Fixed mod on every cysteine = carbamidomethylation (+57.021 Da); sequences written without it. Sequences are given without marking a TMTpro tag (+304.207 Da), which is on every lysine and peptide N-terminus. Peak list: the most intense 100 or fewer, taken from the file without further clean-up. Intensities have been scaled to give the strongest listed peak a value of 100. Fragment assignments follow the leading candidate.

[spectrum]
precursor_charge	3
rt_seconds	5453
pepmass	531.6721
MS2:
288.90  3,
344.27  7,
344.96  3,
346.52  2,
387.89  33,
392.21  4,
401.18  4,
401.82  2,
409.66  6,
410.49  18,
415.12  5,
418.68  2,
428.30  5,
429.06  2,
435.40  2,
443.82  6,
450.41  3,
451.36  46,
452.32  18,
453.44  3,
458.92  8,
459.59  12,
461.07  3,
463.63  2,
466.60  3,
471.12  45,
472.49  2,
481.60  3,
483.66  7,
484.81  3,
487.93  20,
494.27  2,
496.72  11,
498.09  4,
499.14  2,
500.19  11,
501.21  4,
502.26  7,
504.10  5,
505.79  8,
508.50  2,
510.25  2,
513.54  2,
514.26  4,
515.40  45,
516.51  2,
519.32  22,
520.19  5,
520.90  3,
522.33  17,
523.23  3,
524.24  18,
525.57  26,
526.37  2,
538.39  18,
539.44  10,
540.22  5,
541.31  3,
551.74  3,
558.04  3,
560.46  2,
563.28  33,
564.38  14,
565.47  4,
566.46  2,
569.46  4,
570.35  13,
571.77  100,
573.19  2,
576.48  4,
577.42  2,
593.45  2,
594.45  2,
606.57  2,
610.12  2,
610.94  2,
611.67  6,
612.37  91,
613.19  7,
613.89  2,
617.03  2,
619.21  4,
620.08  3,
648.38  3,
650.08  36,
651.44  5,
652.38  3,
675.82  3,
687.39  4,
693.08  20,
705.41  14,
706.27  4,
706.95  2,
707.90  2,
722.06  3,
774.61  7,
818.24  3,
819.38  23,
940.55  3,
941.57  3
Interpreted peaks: 451.36 is y1, 774.61 is y4, 387.89 is y4(2+), 819.38 is b4, 410.49 is b4(2+), 458.92 is b5(2+), 515.40 is b6(2+), 571.77 is b7(2+), 452.32 is y1 13C
Putative IDs:
#1 WVTQPLLK	highly likely, 90%
Intensity explained: 30% | Backbone bonds with an ion: 4 of 7 | Protein match: DNA mismatch repair protein Msh3 (MSH3, P20585) | Organism: Homo sapiens | Precursor neutral mass: 1591.994 Da | Stretches of unproven order: W1-Q4

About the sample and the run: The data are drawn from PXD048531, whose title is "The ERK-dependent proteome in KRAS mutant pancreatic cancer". Organism(s): Homo sapiens. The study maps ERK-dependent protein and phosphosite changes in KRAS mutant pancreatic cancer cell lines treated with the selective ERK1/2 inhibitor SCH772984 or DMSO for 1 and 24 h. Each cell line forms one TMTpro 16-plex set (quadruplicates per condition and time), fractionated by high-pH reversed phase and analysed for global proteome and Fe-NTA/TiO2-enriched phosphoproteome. Sample details: material: cultured cells; health: pancreatic ductal adenocarcinoma (KRAS mutant); extract: total peptides (global proteome); multiplexed conditions: SCH772984 1 uM vs vehicle (DMSO), 1 h and 24 h; fraction: 8. The proteins had been digested by trypsin. How were the spectra acquired? On Orbitrap Fusion Lumos, using CID. Low-resolution MS/MS; allow 0.5 m/z on fragment masses.